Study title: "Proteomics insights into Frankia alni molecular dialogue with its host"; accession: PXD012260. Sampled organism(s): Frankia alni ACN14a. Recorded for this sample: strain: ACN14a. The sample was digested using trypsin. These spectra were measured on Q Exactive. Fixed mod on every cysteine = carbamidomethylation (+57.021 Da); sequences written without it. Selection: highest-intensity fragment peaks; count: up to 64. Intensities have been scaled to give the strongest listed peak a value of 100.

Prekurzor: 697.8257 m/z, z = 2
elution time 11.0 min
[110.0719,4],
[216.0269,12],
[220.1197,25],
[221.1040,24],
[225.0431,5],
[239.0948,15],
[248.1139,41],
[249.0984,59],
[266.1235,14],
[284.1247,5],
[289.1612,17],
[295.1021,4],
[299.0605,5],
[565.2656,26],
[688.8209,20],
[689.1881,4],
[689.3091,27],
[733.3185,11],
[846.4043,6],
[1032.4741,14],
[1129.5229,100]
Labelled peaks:
y3 +GGR 289.1612
y7 733.3185
y8 +I 846.4043
y10 +GE 1032.4741
y11 +P 1129.5229
y11^2 565.2656
b2 +QH 266.1235
b2-18 248.1139
b2-17 249.0984
precursor-18^2 688.8209
precursor-17^2 689.3091
int. PGE 284.1247
immonium H 110.0719
Interpretation: QHPGEINTNDGGR (highly likely)
Modifications: none
Chemical formula: C55H87N21O22
Theoretical neutral mass: 1393.6335 Da
Share of listed intensity explained: 79%
Bonds covered: 5 of 12
Source protein: VOC domain-containing protein (FRAAL2068, Q0RP18)
Position in protein: 92-104
Order not shown by the fragments: Q1-H2, G4-E5, N7-D10, G11-R13